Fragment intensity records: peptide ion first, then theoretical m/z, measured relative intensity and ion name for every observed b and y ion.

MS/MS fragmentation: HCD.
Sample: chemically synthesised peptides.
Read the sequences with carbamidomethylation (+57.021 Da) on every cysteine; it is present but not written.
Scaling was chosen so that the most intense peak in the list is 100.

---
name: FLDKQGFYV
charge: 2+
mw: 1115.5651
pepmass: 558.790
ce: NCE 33
mzs: [118.086,261.160,281.150,376.187,504.282,613.298,632.340,689.362,741.393,836.430,856.420,969.504,999.493]
intensities: [55,39,83,12,7,10,14,40,17,76,100,27,14]
label: ["y1","b2","y2","b3","b4","y5","b5","b6","y6","b7","y7","y8","b8"]

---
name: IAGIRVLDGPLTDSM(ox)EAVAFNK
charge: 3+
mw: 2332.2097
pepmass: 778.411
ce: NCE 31
mzs: [147.113,185.128,240.134,242.150,261.156,325.187,355.234,408.224,448.272,463.226,479.261,496.798,506.742,511.335,553.340,578.330,603.864,610.404,614.779,649.367,661.377,704.893,719.848,723.488,778.409,838.515,842.932,878.451,895.536,925.445,989.999,992.589,1012.477,1075.052,1105.673,1110.570,1127.504,1206.720,1228.551,1321.747,1341.635,1408.779]
intensities: [14,17,2,10,44,1,2,36,5,3,65,16,2,6,2,23,13,9,4,23,3,4,3,15,100,41,5,7,63,9,2,5,13,5,25,4,20,7,16,10,2,2]
label: ["y1","b2","y4^2+","b3","y2","y6^2+","b4","y3","b9^2+","y8^2+","y4","b10^2+","y9^2+","b5","b11^2+","y5","b12^2+","b6","y11^2+","y6","b13^2+","b14^2+","y13^2+","b7","y7","b8","b16^2+","b17^2+","b9","y8","y18^2+","b10","y9","y20^2+","b11","y21^2+","y10","b12","y11","b13","y12","b14"]

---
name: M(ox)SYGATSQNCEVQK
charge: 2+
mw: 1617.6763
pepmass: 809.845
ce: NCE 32
mzs: [147.113,235.075,275.171,374.240,398.138,455.159,503.282,526.197,547.251,627.244,663.313,692.812,777.356,905.415,992.447,1093.494,1164.531,1221.553,1384.616,1471.648]
intensities: [20,88,28,21,66,16,17,9,4,6,28,4,46,25,80,88,33,100,30,10]
label: ["y1","b2","y2","y3","b3","b4","y4","b5","y9^2+","b6","y5","y12^2+","y6","y7","y8","y9","y10","y11","y12","y13"]

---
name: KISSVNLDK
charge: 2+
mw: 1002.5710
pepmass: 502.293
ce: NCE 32
mzs: [147.113,242.186,262.140,329.218,375.224,489.267,515.319,588.335,629.362,675.367,762.399,857.473,875.483]
intensities: [22,9,16,2,7,11,3,6,4,11,100,11,41]
label: ["y1","b2","y2","b3","y3","y4","b5","y5","b6","y6","y7","b8","y8"]

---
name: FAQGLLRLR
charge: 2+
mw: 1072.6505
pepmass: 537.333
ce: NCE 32
mzs: [175.119,219.113,279.198,288.203,335.740,347.171,364.250,393.735,404.193,428.280,444.304,463.798,517.277,557.388,670.472,727.494,786.462,855.552,899.546,926.589]
intensities: [100,45,2,23,3,15,11,1,11,70,7,62,5,11,4,31,31,18,26,3]
label: ["y1","b2","y4^2+","y2","y5^2+","b3","y6^2+","b7^2+","b4","y7^2+","y3","y8^2+","b5","y4","y5","y6","b7","y7","b8","y8"]

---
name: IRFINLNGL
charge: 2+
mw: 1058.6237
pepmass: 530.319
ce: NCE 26
mzs: [132.102,189.123,270.192,303.166,322.698,379.240,417.261,436.261,464.772,530.345,644.388,757.472,790.446,871.515,928.536,946.547]
intensities: [39,48,15,18,9,7,7,6,44,66,100,82,4,78,40,3]
label: ["y1","y2","b2","y3","b5^2+","b6^2+","b3","b7^2+","b8^2+","b4","b5","b6","y7","b7","b8","y8"]

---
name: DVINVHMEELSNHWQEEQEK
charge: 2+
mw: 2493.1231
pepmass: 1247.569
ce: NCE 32
mzs: [215.103,276.155,328.187,404.214,442.230,533.257,541.298,662.299,678.357,759.854,790.358,809.397,852.894,908.894,916.923,938.440,976.437,977.423,981.444,1026.958,1045.965,1067.483,1083.979,1109.995,1113.496,1140.521,1174.516,1180.567,1190.055,1227.539,1267.599,1314.571,1381.642,1427.655,1518.701,1556.698,1685.740,1704.780,1816.781,1832.839,1953.840,1961.881]
intensities: [50,10,40,20,85,30,50,45,85,10,35,45,5,15,15,40,70,100,20,30,30,60,40,30,50,30,30,30,25,20,10,50,15,35,40,25,45,10,50,5,50,5]
label: ["b2","y2","b3","y3","b4","y4","b5","y5","b6","b13^2+","y6","b7","b14^2+","y14^2+","b15^2+","b8","y7","y15^2+","b16^2+","y16^2+","b17^2+","b9","y17^2+","b18^2+","y8","y18^2+","b19^2+","b10","y19^2+","y9","b11","y10","b12","y11","b13","y12","y13","b14","y14","b15","y15","b16"]

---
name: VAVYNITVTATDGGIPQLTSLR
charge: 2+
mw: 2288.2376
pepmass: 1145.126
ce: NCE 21
mzs: [175.119,375.235,433.245,476.283,547.287,589.367,660.372,761.419,814.478,860.488,927.562,961.535,984.584,1010.539,1032.572,1041.605,1133.620,1156.632,1248.647,1257.680,1305.668,1328.717,1362.690,1429.765,1475.774,1528.833,1629.881,1742.965,1915.017]
intensities: [3,4,2,6,4,4,9,9,100,16,5,3,4,4,5,16,5,14,5,28,3,17,9,49,37,14,20,3,2]
label: ["y1","y3","b4","y4","b5","y5","b6","b7","y7","b8","y8","b9","y9","y19^2+","b10","y10","b11","y11","b12","y12","b13","y13","b14","y14","b15","y15","y16","y17","b19"]

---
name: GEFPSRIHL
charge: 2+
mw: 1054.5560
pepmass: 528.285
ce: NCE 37
mzs: [132.102,187.071,269.161,334.140,361.719,382.245,435.253,462.738,538.346,625.378,674.326,722.431,787.410,869.499,924.469]
intensities: [2,23,13,1,31,2,5,1,3,18,9,100,3,16,2]
label: ["y1","b2","y2","b3","y6^2+","y3","y7^2+","b8^2+","y4","y5","b6","y6","b7","y7","b8"]

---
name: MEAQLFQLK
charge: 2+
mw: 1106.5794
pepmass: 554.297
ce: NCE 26
mzs: [147.113,260.197,261.090,332.127,388.255,424.255,460.186,488.777,535.324,573.270,648.408,720.339,776.466,847.504,961.481,976.546]
intensities: [7,8,67,16,10,2,7,1,28,5,31,2,23,100,2,29]
label: ["y1","y2","b2","b3","y3","y7^2+","b4","y8^2+","y4","b5","y5","b6","y6","y7","b8","y8"]

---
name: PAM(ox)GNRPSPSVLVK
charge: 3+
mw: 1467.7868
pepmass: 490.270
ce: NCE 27
mzs: [147.113,169.097,246.181,316.133,322.153,359.265,414.195,462.721,506.237,545.366,548.827,555.772,577.338,612.314,650.856,661.848,686.374,826.503,1110.536,1223.620]
intensities: [33,24,16,8,8,2,2,2,13,1,1,58,34,52,83,8,100,7,4,5]
label: ["y1","b2","y2","b3","b6^2+","y3","b8^2+","b9^2+","b10^2+","y5","y10^2+","b11^2+","y11^2+","b12^2+","y12^2+","b13^2+","y13^2+","y8","b11","b12"]

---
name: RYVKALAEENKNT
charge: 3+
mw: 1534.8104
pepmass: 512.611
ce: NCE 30
mzs: [120.066,234.108,309.690,362.203,366.232,401.750,419.240,459.730,466.272,476.246,530.793,547.335,587.814,605.289,618.372,651.862,708.883,731.456,734.332,802.493,805.369,1060.579]
intensities: [100,16,32,9,61,14,26,5,15,11,16,56,28,9,44,95,21,12,31,7,35,7]
label: ["y1","y2","b5^2+","y3","b6^2+","b7^2+","b3","y8^2+","b8^2+","y4","b9^2+","b4","b10^2+","y5","b5","b11^2+","b12^2+","b6","y6","b7","y7","b9"]

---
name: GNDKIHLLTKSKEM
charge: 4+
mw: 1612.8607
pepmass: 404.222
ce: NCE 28
mzs: [150.058,172.072,208.112,247.618,279.101,287.099,311.665,317.184,333.172,362.189,362.871,389.714,400.565,403.231,407.196,418.731,443.264,445.930,475.273,481.606,488.944,494.228,496.780,519.620,543.802,560.827,600.344,622.323,664.392,665.337,721.905,723.371,778.421,836.455,891.505,949.539]
intensities: [27,16,1,4,4,4,3,3,24,9,9,15,9,4,10,12,26,8,22,100,14,33,6,10,29,2,21,14,7,17,6,20,5,7,1,4]
label: ["y1","b2","y5^3+","y4^2+","y2","b3","y5^2+","y8^3+","b6^2+","y6^2+","y9^3+","b7^2+","y10^3+","b11^3+","y3","y7^2+","y11^3+","b12^3+","y8^2+","y12^3+","b13^3+","y4","b9^2+","y13^3+","y9^2+","b10^2+","y10^2+","y5","y11^2+","b6","y12^2+","y6","b7","y7","b8","y8"]

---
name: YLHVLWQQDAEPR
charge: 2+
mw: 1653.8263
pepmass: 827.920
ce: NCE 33
mzs: [175.119,272.172,277.155,401.214,414.214,472.251,513.282,587.278,626.366,689.847,715.337,746.389,812.445,843.396,940.504,1029.475,1142.559,1241.627,1254.627,1378.686,1383.669]
intensities: [5,55,1,3,100,25,27,6,13,23,9,2,4,23,2,52,70,31,1,7,1]
label: ["y1","y2","b2","y3","b3","y4","b4","y5","b5","y11^2+","y6","y12^2+","b6","y7","b7","y8","y9","y10","b10","y11","b11"]